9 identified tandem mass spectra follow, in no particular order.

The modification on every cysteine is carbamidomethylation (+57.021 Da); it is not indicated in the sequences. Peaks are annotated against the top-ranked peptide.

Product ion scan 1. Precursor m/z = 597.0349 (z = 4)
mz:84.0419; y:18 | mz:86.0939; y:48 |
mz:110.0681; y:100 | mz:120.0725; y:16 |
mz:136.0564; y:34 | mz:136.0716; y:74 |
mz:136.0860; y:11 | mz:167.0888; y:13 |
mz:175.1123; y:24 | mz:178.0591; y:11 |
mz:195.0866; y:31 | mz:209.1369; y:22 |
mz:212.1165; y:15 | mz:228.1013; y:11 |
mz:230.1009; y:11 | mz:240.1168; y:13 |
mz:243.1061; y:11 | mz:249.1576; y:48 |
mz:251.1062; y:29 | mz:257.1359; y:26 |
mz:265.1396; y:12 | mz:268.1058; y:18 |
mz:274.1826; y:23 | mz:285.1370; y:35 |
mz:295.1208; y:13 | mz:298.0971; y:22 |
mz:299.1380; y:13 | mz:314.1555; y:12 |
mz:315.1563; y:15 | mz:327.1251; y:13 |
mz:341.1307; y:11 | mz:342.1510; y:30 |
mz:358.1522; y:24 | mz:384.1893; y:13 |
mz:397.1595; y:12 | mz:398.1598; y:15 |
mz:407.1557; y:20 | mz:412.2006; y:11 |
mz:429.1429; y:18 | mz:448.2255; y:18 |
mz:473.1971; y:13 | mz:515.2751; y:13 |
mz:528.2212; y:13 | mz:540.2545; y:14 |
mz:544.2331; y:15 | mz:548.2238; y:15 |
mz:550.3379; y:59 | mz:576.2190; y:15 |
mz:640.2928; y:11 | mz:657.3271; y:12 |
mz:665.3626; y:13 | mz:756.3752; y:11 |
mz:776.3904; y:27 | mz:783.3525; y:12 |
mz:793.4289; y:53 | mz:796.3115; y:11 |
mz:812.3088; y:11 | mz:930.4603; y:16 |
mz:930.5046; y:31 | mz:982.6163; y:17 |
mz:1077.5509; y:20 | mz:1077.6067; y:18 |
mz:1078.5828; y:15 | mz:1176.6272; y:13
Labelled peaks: y2 +VR (274.1826), y4 +YI (550.3379), y5 +D (665.3626), y6 +Q (793.4289), y8 +FH (1077.5509), y9 +V (1176.6272), y6-NH3 (776.3904), a2 (249.1576), internal YGH (358.1522), internal QDY (407.1557), internal GHFM (473.1971), internal FHQD (528.2212), internal CHVF (544.2331), L/I immonium (86.0939)
Best hit: LYYGHFMCHVFHQDYIVR (90%)
Modifications: only the fixed ones
Theoretical neutral mass: 2384.0983 Da
Precursor error: +5.1 ppm
Matched intensity: 29%
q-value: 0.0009
Precursor neutral mass: 2384.110 Da
Order not shown by the fragments: L1-H9, F11-H12, Y15-I16, V17-R18

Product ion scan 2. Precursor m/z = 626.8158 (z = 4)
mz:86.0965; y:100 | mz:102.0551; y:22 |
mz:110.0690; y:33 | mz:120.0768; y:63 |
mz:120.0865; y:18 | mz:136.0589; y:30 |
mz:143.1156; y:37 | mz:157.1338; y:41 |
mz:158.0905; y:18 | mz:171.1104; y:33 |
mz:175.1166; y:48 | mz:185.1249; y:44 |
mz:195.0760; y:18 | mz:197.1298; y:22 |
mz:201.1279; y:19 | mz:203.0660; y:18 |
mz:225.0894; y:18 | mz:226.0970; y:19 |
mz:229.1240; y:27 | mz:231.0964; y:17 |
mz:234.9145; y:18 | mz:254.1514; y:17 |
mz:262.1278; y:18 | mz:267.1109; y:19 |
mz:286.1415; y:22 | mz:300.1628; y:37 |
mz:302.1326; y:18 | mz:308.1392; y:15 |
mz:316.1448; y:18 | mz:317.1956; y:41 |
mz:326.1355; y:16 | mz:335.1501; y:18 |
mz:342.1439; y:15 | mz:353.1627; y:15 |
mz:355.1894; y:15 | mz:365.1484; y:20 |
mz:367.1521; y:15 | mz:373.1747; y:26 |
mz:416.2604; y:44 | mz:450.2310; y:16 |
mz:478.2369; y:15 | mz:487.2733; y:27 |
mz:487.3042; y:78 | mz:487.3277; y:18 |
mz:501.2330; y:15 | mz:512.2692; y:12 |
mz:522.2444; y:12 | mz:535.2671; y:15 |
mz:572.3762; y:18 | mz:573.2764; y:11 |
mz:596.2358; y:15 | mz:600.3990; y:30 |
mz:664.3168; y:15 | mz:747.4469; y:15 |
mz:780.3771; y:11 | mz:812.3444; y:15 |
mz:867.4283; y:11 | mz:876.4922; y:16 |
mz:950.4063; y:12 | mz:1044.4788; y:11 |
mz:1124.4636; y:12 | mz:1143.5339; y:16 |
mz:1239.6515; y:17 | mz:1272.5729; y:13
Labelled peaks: y1 +R (175.1166), y3 +AA (317.1956), y4 +V (416.2604), y5 +A (487.3042), y7 +FL (747.4469), y8 +E (876.4922), y11 +SFE (1239.6515), b2 +AI (185.1249), y1-NH3 (158.0905), y3-NH3 (300.1628), b3-H2O (254.1514), a2 (157.1338), internal DVA (286.1415), internal SDV (302.1326), L/I immonium (86.0965), E immonium (102.0551), H immonium (110.0690)
Best hit: AISDVADQQSHLSFEEFLAVAAR (90%)
Modifications: none
Theoretical neutral mass: 2503.2343 Da
Precursor error: -0.1 ppm
Matched intensity: 41%
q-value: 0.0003
Precursor neutral mass: 2503.234 Da
Order not shown by the fragments: A1-I2, S3-L12, S13-E15, F17-L18

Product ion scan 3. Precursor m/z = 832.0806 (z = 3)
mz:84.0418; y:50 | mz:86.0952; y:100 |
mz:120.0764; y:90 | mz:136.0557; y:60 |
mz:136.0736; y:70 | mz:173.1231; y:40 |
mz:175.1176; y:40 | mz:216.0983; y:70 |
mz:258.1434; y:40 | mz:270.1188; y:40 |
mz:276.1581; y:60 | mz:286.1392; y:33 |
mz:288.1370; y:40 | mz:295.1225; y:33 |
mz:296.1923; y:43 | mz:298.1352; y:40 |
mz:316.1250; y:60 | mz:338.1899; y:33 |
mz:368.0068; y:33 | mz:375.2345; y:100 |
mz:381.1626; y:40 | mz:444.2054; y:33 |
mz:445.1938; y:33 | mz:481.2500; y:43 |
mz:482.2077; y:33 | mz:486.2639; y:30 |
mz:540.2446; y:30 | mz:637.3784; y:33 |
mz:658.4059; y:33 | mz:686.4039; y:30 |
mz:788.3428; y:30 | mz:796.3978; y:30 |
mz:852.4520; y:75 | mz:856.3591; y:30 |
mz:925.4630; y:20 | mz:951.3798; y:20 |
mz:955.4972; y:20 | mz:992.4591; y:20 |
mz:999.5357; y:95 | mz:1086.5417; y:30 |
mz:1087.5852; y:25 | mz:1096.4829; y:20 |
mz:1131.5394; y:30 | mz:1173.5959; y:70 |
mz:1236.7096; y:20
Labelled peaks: y1 +R (175.1176), y3 +VT (375.2345), y5 +YV (637.3784), y7 +SQ (852.4520), y8 +F (999.5357), y9 +S (1086.5417), y10 +S (1173.5959), b3 +LGD (286.1392), a3 (258.1434), internal QDLS (444.2054), L/I immonium (86.0952), Y immonium (136.0736)
Best hit: LGDQDLSLFFGQSSFSQYVVTR (90%)
Modifications: none
Theoretical neutral mass: 2493.2176 Da
Precursor error: +0.9 ppm
Matched intensity: 37%
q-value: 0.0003
Precursor neutral mass: 2493.220 Da
Order not shown by the fragments: L1-D3, Q4-Q12, S16-Q17, Y18-V19, V20-T21

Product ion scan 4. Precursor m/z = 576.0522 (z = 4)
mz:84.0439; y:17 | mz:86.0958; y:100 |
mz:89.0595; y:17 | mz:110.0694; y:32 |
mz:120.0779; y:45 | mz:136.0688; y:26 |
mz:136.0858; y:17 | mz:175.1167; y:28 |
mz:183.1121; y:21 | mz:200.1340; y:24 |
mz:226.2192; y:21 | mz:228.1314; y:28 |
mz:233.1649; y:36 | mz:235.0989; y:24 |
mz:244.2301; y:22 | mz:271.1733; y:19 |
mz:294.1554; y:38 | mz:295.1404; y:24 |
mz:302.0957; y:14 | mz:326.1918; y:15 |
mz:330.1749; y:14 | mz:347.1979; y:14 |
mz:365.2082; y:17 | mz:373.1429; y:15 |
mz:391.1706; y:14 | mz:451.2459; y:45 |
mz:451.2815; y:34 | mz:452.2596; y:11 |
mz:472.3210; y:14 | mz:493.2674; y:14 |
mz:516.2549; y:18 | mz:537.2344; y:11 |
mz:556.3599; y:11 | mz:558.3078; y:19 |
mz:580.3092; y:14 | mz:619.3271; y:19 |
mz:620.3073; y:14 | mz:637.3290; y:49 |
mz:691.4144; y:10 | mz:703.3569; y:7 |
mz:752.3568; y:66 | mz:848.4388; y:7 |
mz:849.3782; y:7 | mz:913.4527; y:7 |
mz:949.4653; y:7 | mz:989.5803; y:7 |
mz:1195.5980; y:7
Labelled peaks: y1 +R (175.1167), y4 +EYL (580.3092), y5 +G (637.3290), y6 +D (752.3568), b3 +AGV (228.1314), y2-NH3 (271.1733), y5-H2O (619.3271), y5-NH3 (620.3073), internal VGH (294.1554), internal DGE (302.0957), E-H2O immonium (84.0439), L/I immonium (86.0958), H immonium (110.0694), F immonium (120.0779)
Best hit: AGVFILNVGHVAEEIDGEYLR (90%)
Modifications: none
Theoretical neutral mass: 2300.1801 Da
Precursor error: -0.2 ppm
Matched intensity: 46%
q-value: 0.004
Precursor neutral mass: 2300.180 Da
Order not shown by the fragments: A1-V3, F4-I15, E18-L20

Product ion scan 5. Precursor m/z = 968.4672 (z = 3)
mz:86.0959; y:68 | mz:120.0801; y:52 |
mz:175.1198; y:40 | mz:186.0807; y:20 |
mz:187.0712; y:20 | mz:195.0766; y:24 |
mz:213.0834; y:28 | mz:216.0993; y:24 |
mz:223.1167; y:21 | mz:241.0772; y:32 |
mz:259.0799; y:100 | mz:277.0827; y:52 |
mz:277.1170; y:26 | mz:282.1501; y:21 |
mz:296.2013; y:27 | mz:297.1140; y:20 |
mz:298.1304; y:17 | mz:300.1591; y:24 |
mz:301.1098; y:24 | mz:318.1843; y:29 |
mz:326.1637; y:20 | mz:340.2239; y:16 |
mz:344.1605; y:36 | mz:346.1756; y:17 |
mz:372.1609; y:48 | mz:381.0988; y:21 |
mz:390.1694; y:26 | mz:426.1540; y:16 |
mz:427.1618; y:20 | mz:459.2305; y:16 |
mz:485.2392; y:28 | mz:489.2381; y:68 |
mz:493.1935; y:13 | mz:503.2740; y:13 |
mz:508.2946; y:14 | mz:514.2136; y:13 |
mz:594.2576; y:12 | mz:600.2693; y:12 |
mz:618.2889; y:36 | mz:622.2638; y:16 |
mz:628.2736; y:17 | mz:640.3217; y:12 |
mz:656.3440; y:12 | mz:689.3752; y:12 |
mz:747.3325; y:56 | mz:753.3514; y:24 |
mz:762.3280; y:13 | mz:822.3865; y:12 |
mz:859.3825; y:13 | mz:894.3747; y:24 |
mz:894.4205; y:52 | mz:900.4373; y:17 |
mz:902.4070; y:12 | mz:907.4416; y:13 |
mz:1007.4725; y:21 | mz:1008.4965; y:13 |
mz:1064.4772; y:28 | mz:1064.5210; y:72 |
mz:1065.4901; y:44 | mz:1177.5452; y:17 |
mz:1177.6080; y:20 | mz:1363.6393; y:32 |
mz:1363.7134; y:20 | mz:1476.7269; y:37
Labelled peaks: y1 +R (175.1198), y4 +GQE (489.2381), y5 +E (618.2889), y6 +E (747.3325), y8 +LF (1007.4725), y9 +G (1064.5210), y10 +L (1177.6080), y12 +GE (1363.6393), y13 +I (1476.7269), b2 +EM[Oxidation] (277.0827), b3 +I (390.1694), b6 +LSY (753.3514), y5-H2O (600.2693), b3-H2O (372.1609), b4-H2O (485.2392), internal GE (187.0712), internal FE (277.1170), internal FIG (318.1843), L/I immonium (86.0959), F immonium (120.0801)
Best hit: EM[Oxidation]ILSYLNQGDFIGELGLFEEGQER (99%)
Modifications: oxidation on M2
Theoretical neutral mass: 2902.3695 Da
Precursor error: +3.5 ppm
Matched intensity: 44%
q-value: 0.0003
Precursor neutral mass: 2902.380 Da
Order not shown by the fragments: E1-M2, L4-Y6, L7-F12, G14-E15, L18-F19, G22-E24

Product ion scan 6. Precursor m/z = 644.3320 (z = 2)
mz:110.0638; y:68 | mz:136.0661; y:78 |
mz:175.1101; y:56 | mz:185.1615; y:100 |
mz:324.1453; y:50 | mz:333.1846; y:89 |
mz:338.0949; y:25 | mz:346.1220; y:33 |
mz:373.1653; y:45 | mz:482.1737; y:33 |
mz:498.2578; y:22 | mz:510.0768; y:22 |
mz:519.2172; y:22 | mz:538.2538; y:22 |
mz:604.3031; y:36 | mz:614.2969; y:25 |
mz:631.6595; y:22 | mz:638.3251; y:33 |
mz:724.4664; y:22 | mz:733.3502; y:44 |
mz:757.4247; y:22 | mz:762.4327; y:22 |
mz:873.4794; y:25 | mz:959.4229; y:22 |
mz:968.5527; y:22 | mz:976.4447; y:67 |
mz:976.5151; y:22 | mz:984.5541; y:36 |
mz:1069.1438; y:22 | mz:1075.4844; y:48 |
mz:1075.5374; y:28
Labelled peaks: y3 +TGR (333.1846), y6 +VGD (604.3031), y7 +E (733.3502), y9 +NE (976.4447), y10 +V (1075.4844), y10++ (538.2538), y9-NH3 (959.4229), a2 (185.1615)
Best hit: IVVNEEVGDTGR (90%)
Modifications: none
Theoretical neutral mass: 1286.6466 Da
Precursor error: +2.2 ppm
Matched intensity: 36%
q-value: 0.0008
Precursor neutral mass: 1286.649 Da
Order not shown by the fragments: I1-V2, N4-E5, V7-D9, T10-R12

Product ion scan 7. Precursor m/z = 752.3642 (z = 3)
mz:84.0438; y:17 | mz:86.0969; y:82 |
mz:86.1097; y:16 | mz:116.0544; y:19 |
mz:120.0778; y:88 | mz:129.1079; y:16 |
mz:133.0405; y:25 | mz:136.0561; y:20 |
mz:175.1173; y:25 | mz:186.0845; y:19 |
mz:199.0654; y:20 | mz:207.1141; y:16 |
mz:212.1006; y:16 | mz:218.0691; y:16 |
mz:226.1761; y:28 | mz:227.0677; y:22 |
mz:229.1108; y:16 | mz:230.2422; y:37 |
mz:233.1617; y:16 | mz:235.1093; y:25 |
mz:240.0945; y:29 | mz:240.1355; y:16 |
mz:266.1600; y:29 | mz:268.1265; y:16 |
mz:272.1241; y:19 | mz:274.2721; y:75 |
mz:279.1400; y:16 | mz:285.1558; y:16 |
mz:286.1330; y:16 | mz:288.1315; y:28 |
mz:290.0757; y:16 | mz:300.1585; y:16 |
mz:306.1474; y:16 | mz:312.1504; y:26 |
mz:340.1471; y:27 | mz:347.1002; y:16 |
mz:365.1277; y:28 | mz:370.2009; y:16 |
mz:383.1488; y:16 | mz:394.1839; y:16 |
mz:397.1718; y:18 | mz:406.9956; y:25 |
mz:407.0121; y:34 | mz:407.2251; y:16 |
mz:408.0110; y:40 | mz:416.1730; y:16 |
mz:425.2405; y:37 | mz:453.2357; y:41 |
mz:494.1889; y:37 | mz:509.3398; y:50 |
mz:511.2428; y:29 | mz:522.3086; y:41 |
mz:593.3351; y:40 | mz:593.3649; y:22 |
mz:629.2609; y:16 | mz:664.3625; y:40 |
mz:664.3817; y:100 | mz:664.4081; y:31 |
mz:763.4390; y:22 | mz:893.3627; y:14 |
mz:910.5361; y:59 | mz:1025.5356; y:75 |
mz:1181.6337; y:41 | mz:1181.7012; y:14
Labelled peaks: y1 +R (175.1173), y4 +SFI (522.3086), y5 +A (593.3351), y6 +A (664.3817), y7 +V (763.4390), y9 +DF (1025.5356), y11 +GV (1181.6337), b2 +[Gln->pyro-Glu]-QD (227.0677), b3 +L (340.1471), b4 +I (453.2357), a1 (84.0438), a3 (312.1504), a4 (425.2405), internal GVD (272.1241), internal QGV (285.1558), internal GCE (347.1002), internal FGC (365.1277), L/I immonium (86.0969)
Best hit: [Gln->pyro-Glu]-QDLIFGCEQGVDFVAASFIR (99%)
Modifications: cyclisation to pyroglutamate on the N-terminus
Theoretical neutral mass: 2254.0729 Da
Precursor error: -0.9 ppm
Matched intensity: 36%
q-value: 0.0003
Precursor neutral mass: 2254.071 Da
Order not shown by the fragments: Q1-D2, F5-Q9, G10-V11, D12-F13, S17-I19

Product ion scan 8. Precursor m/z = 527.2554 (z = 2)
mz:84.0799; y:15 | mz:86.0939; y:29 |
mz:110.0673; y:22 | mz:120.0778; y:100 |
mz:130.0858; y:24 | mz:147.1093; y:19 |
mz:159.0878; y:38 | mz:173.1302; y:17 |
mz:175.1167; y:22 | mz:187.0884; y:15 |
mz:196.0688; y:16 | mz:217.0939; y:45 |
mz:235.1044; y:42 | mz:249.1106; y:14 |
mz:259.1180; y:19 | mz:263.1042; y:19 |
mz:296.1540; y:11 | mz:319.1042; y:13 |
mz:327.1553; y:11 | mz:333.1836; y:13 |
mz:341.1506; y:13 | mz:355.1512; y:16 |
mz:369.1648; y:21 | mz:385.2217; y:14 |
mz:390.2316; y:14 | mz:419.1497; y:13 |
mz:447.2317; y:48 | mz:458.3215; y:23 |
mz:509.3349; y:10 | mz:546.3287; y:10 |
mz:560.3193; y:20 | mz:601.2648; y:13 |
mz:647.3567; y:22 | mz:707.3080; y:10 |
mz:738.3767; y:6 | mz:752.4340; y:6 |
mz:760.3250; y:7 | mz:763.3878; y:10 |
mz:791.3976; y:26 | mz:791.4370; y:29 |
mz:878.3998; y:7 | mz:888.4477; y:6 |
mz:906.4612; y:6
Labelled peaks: y4 (447.2317), y5 +I (560.3193), y6 +S (647.3567), y8 +GS (791.3976), b2 +FD (263.1042), y1-NH3 (130.0858), a2 (235.1044), K-NH3 immonium (84.0799), L/I immonium (86.0939)
Best hit: FDGSSIGGWK (90%)
Modifications: none
Theoretical neutral mass: 1052.4927 Da
Precursor error: +3.4 ppm
Matched intensity: 29%
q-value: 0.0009
Precursor neutral mass: 1052.496 Da
Order not shown by the fragments: F1-D2, G3-S4, G7-K10

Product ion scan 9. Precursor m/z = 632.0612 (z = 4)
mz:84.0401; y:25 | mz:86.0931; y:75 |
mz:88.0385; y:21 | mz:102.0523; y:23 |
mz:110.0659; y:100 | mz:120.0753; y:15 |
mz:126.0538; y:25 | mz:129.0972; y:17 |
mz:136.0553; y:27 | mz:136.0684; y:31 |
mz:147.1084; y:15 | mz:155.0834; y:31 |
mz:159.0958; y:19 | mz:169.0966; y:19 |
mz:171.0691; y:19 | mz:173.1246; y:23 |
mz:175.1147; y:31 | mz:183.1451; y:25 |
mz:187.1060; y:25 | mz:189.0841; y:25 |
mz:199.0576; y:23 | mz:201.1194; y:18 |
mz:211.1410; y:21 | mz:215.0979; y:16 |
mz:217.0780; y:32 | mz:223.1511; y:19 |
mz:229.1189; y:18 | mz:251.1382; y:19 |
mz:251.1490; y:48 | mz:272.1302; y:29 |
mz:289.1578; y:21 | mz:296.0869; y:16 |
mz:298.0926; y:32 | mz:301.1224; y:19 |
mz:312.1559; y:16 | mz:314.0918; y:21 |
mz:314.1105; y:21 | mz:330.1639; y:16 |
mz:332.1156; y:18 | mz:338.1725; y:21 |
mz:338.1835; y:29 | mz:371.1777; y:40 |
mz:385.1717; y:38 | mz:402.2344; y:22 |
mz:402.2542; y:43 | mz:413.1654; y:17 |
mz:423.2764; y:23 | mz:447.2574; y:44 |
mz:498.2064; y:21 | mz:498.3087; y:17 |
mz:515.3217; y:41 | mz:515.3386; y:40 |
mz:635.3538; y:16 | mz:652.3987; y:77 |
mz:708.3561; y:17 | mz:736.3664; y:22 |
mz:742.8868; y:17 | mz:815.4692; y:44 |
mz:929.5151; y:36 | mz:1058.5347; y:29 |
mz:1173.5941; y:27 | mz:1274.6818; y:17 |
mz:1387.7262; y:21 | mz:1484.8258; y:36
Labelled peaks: y1 +R (175.1147), y2 +N (289.1578), y4 +LL (515.3217), y5 +H (652.3987), y8 +ENY (1058.5347), y12++ (742.8868), b2 +ES (217.0780), y2-NH3 (272.1302), y4-NH3 (498.3087), y5-NH3 (635.3538), b3-H2O (314.0918), b4-H2O (413.1654), a1 (102.0523), a2 (189.0841), L/I immonium (86.0931), D immonium (88.0385)
Best hit: ESDVISLHCPLTDENYHLLNR (90%)
Modifications: only the fixed ones
Theoretical neutral mass: 2524.2016 Da
Precursor error: +5.6 ppm
Matched intensity: 28%
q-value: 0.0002
Precursor neutral mass: 2524.216 Da
Order not shown by the fragments: E1-S2, D3-C9, P10-D13, E14-Y16

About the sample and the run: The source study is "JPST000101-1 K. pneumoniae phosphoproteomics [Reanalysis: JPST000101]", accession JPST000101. Taxon: Klebsiella pneumoniae. Digestion protease: trypsin. Data acquired on TripleTOF 5600.